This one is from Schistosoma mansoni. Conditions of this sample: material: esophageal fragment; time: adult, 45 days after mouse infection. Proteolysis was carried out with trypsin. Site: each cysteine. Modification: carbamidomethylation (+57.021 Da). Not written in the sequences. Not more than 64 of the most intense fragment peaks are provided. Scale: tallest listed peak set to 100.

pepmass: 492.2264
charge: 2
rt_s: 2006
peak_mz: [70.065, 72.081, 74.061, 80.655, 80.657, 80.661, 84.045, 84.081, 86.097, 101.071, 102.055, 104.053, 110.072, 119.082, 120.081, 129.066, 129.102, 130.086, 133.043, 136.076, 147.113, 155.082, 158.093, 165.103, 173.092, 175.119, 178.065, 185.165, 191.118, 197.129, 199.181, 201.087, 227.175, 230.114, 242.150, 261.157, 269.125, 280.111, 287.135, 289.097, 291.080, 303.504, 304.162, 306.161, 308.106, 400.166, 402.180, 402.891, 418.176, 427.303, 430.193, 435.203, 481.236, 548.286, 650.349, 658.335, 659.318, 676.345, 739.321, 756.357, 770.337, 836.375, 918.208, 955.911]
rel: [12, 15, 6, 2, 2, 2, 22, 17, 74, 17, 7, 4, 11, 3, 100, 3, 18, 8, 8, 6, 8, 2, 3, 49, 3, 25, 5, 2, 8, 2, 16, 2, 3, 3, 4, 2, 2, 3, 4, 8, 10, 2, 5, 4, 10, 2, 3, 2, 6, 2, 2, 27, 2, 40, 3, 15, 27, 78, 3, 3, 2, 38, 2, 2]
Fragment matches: 84.045 imm. E-H2O, 86.097 imm. L/I, 101.071 imm. Q, 102.055 imm. E, 104.053 imm. M, 120.081 imm. F, 133.043 imm. C(cam), 158.093 y1-NH3, 175.119 y1, 242.150 int. QI, 280.111 a2, 287.135 y2-NH3, 289.097 int. CQ, 304.162 y2, 308.106 b2, 402.180 int. CQI, 418.176 y3-NH3, 435.203 y3, 548.286 y4, 658.335 y5-H2O, 659.318 y5-NH3, 676.345 y5, 836.375 y6
Suggested sequence: FCQIMER
Match probability: 0.99
Modified residues: only the fixed ones; Calculated mass: 982.4365 Da; Error: +1.8 ppm; Explained intensity: 68%; Bonds covered: 6 of 6; Protein match: NADH dehydrogenase [ubiquinone] iron-sulfur protein 5 (G4VNQ8); Residues: 97-103; Taxon: Schistosoma mansoni; Residues whose order the peaks leave open: none